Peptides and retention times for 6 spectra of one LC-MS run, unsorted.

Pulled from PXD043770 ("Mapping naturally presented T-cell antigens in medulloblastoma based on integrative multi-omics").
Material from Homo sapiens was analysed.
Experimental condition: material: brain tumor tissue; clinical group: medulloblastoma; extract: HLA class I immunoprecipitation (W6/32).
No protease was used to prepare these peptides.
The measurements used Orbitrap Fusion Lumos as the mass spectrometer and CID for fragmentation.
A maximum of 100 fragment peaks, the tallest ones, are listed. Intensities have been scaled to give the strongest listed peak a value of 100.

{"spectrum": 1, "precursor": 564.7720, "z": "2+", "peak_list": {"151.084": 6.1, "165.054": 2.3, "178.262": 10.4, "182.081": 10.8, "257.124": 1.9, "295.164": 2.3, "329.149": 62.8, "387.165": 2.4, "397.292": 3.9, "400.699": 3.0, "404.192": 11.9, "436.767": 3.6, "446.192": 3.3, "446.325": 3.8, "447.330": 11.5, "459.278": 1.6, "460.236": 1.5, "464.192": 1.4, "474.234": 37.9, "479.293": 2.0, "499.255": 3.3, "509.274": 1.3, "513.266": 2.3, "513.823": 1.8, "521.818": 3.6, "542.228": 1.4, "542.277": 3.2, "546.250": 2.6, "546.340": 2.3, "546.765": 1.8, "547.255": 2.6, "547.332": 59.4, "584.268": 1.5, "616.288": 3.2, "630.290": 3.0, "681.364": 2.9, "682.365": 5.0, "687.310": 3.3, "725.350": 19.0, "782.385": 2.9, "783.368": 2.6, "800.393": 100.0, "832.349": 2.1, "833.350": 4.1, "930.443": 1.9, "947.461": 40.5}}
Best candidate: QQFPEGLFY (almost certain, 99%)
Fragment annotation: y1 = 182.081 | b2 = 257.124 | y2 = 329.149 | b3-NH3 = 387.165 | b3 = 404.192 | y4 = 499.255 | b5 = 630.290 | b6 = 687.310 | y6 = 725.350 | b7-H2O = 782.385 | b7-NH3 = 783.368 | b7 = 800.393 | b8-NH3 = 930.443 | b8 = 947.461
RT (min): 80.5

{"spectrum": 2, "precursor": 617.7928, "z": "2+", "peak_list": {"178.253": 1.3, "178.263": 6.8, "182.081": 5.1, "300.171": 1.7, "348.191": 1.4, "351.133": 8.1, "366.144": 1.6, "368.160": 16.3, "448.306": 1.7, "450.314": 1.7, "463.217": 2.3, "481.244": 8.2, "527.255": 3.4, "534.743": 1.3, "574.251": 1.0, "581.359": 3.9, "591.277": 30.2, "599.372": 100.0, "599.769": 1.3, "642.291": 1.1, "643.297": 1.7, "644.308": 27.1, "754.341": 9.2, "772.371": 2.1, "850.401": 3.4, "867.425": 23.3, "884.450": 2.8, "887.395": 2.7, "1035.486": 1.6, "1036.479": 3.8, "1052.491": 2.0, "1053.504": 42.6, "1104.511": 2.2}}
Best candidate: AYLDQYLWY (almost certain, 99%)
Fragment annotation: y1 = 182.081 | internal-LW = 300.171 | b3 = 348.191 | y2 = 368.160 | b4 = 463.217 | y3 = 481.244 | b5-NH3 = 574.251 | b5 = 591.277 | y4 = 644.308 | b6 = 754.341 | y5 = 772.371 | b7-NH3 = 850.401 | b7 = 867.425 | y6 = 887.395 | b8-H2O = 1035.486 | b8-NH3 = 1036.479 | b8 = 1053.504
RT (min): 89.1

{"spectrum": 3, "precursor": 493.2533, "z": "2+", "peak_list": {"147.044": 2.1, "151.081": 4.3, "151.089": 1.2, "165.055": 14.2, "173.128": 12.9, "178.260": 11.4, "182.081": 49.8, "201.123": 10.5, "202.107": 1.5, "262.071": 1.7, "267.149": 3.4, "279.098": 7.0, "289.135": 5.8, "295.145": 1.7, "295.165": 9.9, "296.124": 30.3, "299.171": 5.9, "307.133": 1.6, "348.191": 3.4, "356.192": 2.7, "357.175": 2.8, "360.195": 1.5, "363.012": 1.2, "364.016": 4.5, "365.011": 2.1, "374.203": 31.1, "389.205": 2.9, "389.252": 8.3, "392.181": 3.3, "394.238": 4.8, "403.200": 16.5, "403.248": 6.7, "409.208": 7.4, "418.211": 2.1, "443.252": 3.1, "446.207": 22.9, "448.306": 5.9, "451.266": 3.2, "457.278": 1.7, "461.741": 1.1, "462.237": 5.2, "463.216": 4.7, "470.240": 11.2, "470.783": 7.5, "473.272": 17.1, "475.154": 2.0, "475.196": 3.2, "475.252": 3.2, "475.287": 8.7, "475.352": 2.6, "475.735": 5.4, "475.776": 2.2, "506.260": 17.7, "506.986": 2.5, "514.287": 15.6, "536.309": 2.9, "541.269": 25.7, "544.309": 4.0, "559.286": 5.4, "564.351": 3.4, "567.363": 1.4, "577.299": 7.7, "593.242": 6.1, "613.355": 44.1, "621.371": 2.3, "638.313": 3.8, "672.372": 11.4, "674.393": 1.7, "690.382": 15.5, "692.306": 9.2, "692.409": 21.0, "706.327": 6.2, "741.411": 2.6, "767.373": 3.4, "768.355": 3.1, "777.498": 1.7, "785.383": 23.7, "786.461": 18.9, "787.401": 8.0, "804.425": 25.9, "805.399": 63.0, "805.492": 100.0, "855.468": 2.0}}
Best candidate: TVFGTALNY (almost certain, 99%)
Fragment annotation: a2 = 173.128 | y1 = 182.081 | b2 = 201.123 | y2-NH3 = 279.098 | y2 = 296.124 | internal-ALN = 299.171 | b3 = 348.191 | y3-NH3 = 392.181 | y3 = 409.208 | y4-H2O = 462.237 | y4-NH3 = 463.216 | b5 = 506.260 | b6-H2O = 559.286 | b6 = 577.299 | y6 = 638.313 | b7-H2O = 672.372 | b7 = 690.382 | y7-H2O = 767.373 | y7-NH3 = 768.355 | y7 = 785.383 | b8-NH3 = 787.401 | b8 = 804.425
Further peaks fit a co-eluting peptide: SLLHLGALY, charge 2, m/z 493.79; its peaks: y2 = 295.165 | b4 = 451.266 | y5 = 536.309 | b5 = 564.351 | b6 = 621.371 | b7 = 692.409 | b8 = 805.492
RT (min): 67.5

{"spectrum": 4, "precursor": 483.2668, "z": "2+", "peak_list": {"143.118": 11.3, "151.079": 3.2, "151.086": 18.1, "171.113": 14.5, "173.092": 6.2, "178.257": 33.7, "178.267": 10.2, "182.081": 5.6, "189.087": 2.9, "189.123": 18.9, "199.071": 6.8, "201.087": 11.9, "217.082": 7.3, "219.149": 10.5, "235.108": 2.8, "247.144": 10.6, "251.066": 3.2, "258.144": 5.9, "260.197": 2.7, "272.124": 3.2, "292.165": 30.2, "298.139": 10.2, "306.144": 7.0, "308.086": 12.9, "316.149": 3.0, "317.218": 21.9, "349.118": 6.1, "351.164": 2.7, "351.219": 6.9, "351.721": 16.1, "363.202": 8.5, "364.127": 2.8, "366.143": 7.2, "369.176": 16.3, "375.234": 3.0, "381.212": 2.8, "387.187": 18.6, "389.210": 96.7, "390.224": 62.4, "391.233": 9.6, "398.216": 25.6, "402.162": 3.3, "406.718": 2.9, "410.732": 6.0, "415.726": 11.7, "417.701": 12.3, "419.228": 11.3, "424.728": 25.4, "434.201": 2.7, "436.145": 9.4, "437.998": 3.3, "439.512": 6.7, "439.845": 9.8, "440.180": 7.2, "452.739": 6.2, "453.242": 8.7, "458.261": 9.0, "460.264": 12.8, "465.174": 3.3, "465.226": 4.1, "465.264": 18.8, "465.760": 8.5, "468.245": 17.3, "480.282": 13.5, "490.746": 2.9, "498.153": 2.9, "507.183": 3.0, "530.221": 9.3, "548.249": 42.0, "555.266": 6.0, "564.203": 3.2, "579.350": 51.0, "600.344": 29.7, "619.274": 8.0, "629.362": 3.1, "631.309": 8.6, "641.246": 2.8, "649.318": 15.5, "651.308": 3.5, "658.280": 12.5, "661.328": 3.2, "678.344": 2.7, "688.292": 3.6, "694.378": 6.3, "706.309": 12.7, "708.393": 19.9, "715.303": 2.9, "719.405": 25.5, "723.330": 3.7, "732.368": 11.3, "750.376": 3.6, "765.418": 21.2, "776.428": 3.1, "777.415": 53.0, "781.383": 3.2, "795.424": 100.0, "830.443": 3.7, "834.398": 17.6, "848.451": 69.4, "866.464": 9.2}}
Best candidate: VASEVYKAV (almost certain, 99%)
Fragment annotation: a2 = 143.118 | b2 = 171.113 | internal-SE-CO = 189.087 | y2 = 189.123 | internal-SE-H2O = 199.071 | internal-SE = 217.082 | b3 = 258.144 | internal-YK = 292.165 | internal-SEV-H2O = 298.139 | internal-SEV = 316.149 | y3 = 317.218 | internal-YKA = 363.202 | b4-H2O = 369.176 | b4 = 387.187 | b7^2 = 389.210 | internal-VYK = 391.233 | y7^2 = 398.216 | b8-H2O^2 = 415.726 | b8^2 = 424.728 | b5-H2O = 468.245 | y4 = 480.282 | y5 = 579.350 | b6-H2O = 631.309 | b6 = 649.318 | y6 = 708.393 | b7 = 777.415 | y7 = 795.424 | b8-H2O = 830.443 | b8 = 848.451 | y8 = 866.464
Further peaks fit a co-eluting peptide: AEASM[+15.9949]ISKL, charge 2, m/z 483.25; its peaks: b2 = 201.087 | y2 = 260.197 | b3 = 272.124 | b6 = 619.274 | y6 = 694.378 | b7 = 706.309 | y7 = 765.418 | b8 = 834.398
RT (min): 35.1

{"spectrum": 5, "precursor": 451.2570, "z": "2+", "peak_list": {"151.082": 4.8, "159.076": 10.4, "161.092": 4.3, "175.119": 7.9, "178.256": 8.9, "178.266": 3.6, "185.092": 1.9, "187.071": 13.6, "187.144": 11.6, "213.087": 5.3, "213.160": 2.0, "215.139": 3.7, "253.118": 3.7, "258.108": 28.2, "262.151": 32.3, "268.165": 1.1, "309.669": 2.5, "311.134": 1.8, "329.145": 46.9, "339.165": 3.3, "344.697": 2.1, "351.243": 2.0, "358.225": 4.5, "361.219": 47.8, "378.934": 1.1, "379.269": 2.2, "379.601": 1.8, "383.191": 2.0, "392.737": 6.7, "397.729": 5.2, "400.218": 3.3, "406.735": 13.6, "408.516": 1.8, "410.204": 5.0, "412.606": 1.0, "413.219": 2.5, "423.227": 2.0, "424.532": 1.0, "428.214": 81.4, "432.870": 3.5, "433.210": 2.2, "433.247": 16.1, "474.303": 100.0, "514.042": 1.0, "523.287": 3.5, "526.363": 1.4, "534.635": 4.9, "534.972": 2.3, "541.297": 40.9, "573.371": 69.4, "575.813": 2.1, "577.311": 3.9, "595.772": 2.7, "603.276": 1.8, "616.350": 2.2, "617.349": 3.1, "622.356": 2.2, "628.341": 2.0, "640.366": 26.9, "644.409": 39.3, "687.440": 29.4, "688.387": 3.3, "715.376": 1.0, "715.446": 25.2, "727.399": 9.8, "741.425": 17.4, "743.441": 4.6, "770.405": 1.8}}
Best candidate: DAAAVLVSR (almost certain, 99%)
Fragment annotation: a2 = 159.076 | y1 = 175.119 | b2 = 187.071 | internal-VL = 213.160 | b3 = 258.108 | y2 = 262.151 | b4-H2O = 311.134 | b4 = 329.145 | y7^2 = 358.225 | y3 = 361.219 | a5 = 400.218 | b5-H2O = 410.204 | b5 = 428.214 | y4 = 474.303 | b6-H2O = 523.287 | b6 = 541.297 | y5 = 573.371 | b7-H2O = 622.356 | b7 = 640.366 | y6 = 644.409 | y7 = 715.446 | b8 = 727.399
RT (min): 38.6

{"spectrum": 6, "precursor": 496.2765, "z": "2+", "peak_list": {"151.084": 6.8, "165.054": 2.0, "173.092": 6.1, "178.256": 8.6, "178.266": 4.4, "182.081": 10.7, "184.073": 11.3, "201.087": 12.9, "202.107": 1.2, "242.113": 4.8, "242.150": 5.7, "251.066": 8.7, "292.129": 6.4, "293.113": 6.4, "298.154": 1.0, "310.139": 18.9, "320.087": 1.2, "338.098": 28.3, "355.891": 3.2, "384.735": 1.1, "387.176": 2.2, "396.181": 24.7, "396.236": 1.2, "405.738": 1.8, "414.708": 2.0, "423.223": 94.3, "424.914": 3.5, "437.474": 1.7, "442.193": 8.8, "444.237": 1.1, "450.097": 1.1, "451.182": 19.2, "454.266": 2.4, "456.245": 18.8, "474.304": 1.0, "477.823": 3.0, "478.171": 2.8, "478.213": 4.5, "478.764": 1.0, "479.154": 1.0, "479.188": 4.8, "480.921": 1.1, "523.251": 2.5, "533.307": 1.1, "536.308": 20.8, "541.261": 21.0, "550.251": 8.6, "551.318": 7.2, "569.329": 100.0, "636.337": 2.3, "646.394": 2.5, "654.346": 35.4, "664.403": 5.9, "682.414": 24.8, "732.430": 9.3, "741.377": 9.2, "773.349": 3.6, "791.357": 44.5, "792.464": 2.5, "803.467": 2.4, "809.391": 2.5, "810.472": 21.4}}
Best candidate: STAPVLLQY (almost certain, 99%)
Fragment annotation: internal-TA = 173.092 | y1 = 182.081 | b3-H2O = 242.113 | internal-LQ = 242.150 | y2-H2O = 292.129 | y2-NH3 = 293.113 | y2 = 310.139 | y3 = 423.223 | b5 = 456.245 | y4 = 536.308 | b6-H2O = 551.318 | b6 = 569.329 | b7-H2O = 664.403 | b7 = 682.414 | y6 = 732.430 | b8-H2O = 792.464 | y7 = 803.467 | b8 = 810.472
RT (min): 65.8